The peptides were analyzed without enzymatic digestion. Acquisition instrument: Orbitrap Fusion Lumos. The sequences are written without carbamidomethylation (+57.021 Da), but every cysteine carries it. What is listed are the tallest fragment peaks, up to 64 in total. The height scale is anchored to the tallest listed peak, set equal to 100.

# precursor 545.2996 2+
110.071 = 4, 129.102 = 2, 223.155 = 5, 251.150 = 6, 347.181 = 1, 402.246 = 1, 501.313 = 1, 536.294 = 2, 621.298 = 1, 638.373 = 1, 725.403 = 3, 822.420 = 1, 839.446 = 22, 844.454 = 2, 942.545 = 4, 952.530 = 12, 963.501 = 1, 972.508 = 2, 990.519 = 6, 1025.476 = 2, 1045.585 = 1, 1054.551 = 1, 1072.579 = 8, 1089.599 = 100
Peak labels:
| m/z | ion |
|---|---|
| 110.071 | imm(H) |
| 223.155 | a2 |
| 251.150 | b2 |
| 347.181 | b3-H2O |
| 402.246 | y3 |
| 501.313 | y4 |
| 536.294 | precursor-H2O^2+ |
| 638.373 | y5 |
| 725.403 | y6 |
| 822.420 | y7-NH3 |
| 839.446 | y7 |
| 844.454 | b7 |
| 952.530 | y8 |
| 972.508 | b8 |
Putative peptide: HLNSHVRQV
Probability correct: 99%
Mods: none
Elemental formula: C46H76N18O13
Precursor error: +0.7 ppm
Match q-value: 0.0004
Source protein: Myc-associated zinc finger protein (MAZ, P56270)
Protein positions: 351-359
Measured neutral mass: 1088.585 Da
Residues whose order the peaks leave open: none